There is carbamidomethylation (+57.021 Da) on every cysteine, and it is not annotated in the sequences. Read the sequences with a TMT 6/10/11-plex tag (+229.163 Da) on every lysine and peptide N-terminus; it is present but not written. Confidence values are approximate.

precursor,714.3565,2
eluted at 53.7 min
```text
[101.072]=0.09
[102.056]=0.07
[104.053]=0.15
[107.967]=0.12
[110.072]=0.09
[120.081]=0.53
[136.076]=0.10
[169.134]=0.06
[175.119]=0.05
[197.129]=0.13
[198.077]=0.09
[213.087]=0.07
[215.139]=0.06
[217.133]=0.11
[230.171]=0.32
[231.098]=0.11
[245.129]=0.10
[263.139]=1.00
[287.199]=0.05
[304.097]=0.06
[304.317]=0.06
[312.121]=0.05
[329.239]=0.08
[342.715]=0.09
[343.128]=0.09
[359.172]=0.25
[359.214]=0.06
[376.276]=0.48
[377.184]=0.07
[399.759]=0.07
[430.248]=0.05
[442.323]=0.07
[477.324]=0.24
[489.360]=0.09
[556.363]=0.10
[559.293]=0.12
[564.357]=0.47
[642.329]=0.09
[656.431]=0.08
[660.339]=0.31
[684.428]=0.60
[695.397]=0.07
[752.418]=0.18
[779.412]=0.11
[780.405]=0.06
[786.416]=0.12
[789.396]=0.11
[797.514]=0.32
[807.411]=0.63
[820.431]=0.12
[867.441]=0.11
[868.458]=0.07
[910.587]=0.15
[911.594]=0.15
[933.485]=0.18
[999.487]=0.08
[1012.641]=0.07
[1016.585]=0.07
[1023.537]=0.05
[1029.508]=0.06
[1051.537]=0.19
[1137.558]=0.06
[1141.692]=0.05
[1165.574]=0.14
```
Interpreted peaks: 102.056 = Imm-E | 120.081 = Imm-F | 230.171 = cleaved tag | 245.129 = y2-H2O | 263.139 = y2 | 359.172 = y3-H2O | 359.214 = b1 | 377.184 = y3 | 430.248 = b2 | 559.293 = b3 | 642.329 = b4-H2O | 660.339 = b4 | 779.412 = a5 | 789.396 = b5-H2O | 807.411 = b5 | 1023.537 = a7 | 1051.537 = b7 | 1165.574 = b8
Sequence: EAETFPFNPF
How sure: 99%
Other contenders: nothing close
PTMs: only the fixed ones; Formula: C66[13C]4H95N12[15N]O19; Share of listed intensity explained: 42%; Cleavages seen: 7 of 9; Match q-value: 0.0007; Source protein: Catalase (Cat, P04762); Position in protein: 288-297; Taxon: Rattus norvegicus; Precursor neutral mass: 1426.698 Da; Order taken from the database: P6-F7, P9-F10

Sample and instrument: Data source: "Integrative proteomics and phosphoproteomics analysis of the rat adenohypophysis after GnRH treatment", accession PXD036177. Sample species: Rattus norvegicus. The proteins had been digested by trypsin. How were the spectra acquired? On Q Exactive HF, using HCD.